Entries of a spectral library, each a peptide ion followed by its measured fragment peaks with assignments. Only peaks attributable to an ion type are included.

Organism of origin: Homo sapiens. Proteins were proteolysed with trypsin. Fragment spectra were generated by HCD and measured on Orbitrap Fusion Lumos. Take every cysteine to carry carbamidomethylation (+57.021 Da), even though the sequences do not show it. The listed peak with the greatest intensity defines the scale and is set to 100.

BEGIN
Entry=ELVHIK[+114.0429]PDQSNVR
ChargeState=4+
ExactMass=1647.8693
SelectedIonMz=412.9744
| ProductMz | norm. int. | ion |
| --- | --- | --- |
| 175.118 | 100 | y1 |
| 215.140 | 21 | a2 |
| 274.188 | 70 | y2 |
| 350.222 | 24 | internal LVH |
| 388.230 | 88 | y3 |
| 458.236 | 26 | y4-NH3 |
| 461.250 | 95 | b4-H2O |
| 475.267 | 77 | y4 |
| 574.335 | 61 | b5-H2O |
| 586.299 | 57 | y5-NH3 |
| 592.356 | 21 | b5 |
| 603.324 | 25 | y5 |
| 816.472 | 32 | b6-H2O |
END
P(correct): 0.99

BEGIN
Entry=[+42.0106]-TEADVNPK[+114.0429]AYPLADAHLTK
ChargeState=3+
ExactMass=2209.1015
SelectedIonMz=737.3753
| ProductMz | norm. int. | ion |
| --- | --- | --- |
| 183.150 | 7 | internal PL-CO |
| 211.144 | 11 | internal PL |
| 248.159 | 8 | y2 |
| 251.151 | 7 | internal HL |
| 255.097 | 42 | b2-H2O |
| 298.104 | 7 | internal EAD-H2O |
| 316.113 | 11 | internal EAD |
| 340.198 | 8 | internal PK[+114.0429] |
| 344.145 | 14 | b3 |
| 361.241 | 6 | y3 |
| 411.236 | 34 | internal PK[+114.0429]A |
| 454.238 | 7 | internal NPK[+114.0429] |
| 459.171 | 22 | b4 |
| 483.276 | 27 | y9++ |
| 506.242 | 7 | b8++ |
| 525.281 | 13 | internal NPK[+114.0429]A |
| 558.242 | 17 | b5 |
| 569.334 | 7 | y5 |
| 574.299 | 40 | internal PK[+114.0429]AY |
| 684.366 | 7 | y6 |
| 755.403 | 34 | y7 |
| 769.336 | 8 | b7 |
| 769.922 | 63 | y13++ |
| 826.935 | 9 | y14++ |
| 827.435 | 12 | y14++ iso1 |
| 868.490 | 19 | y8 |
| 965.543 | 100 | y9 |
| 1128.609 | 29 | y10 |
| 1199.644 | 25 | y11 |
END
P(correct): 0.99